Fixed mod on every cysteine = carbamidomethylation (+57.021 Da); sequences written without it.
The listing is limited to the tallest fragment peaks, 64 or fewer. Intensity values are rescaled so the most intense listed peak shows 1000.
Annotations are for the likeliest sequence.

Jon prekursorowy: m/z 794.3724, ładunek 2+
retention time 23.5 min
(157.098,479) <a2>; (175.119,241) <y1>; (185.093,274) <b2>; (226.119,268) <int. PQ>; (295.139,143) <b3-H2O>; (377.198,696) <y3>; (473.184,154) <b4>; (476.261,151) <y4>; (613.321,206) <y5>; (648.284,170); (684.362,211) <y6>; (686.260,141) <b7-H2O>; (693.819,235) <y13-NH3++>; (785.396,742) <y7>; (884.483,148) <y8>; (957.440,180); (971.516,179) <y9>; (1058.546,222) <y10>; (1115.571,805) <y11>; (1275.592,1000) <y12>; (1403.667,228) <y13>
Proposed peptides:
#1 SPQCGSSVTAHVAMR (99%)
Mods: only the fixed ones
Error: +0.6 ppm
Matched intensity: 95%
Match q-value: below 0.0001
Source protein: NifU-related protein involved in Fe-S cluster formation (Pden_4081, A1B9F3)
Stretches of unproven order: S1-P2, A13-M14

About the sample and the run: Sample origin: Paracoccus denitrificans PD1222. The sample: strain: PD1222; material: cells; time: mid-exponential phase; extract: SDS lysate, tryptic peptides (SP3). Digestion protease: trypsin. For these measurements the instrument was Q Exactive.